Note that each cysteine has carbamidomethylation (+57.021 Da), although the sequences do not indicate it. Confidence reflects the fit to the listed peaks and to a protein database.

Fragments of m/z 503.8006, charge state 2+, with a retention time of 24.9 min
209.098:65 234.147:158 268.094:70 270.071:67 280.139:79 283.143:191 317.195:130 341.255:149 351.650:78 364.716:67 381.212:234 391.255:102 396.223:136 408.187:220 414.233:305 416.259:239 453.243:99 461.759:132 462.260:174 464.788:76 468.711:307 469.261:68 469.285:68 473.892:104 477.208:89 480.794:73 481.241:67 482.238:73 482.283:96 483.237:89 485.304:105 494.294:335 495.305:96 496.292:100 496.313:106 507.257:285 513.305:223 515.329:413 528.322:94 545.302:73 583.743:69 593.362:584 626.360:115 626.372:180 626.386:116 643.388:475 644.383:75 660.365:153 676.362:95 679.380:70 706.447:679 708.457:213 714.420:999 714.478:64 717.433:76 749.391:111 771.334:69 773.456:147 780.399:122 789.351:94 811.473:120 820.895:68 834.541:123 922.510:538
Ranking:
1. GDKIVLFSK | firm, 99%
PTMs: none
Molecular formula: C47H79N11O13
Monoisotopic mass: 1005.5859 Da
Cleavages seen: 6 of 8
Precursor neutral mass: 1005.587 Da
Order not fixed by the main ion series: G1-D2, S8-K9
Ion assignments: y6 = 706.45; y5 = 593.36; y4 = 494.29; b4 = 414.23; y3 = 381.21; b5 = 513.31; b3-H2O = 283.14; y2 = 234.15; int KIV = 341.26; b7 = 773.46; b4-H2O = 396.22; y7 = 834.54; b6 = 626.39; a5 = 485.30

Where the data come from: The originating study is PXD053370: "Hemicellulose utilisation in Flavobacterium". Material from Flavobacterium sp. F52 was analysed. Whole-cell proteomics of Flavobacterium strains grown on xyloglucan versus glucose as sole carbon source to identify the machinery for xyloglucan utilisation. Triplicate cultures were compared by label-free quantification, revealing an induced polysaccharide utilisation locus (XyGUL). Recorded for this sample: material: whole cells; medium: minimal A medium with glucose. Proteins were proteolysed with trypsin. Spectrometer: Orbitrap Fusion.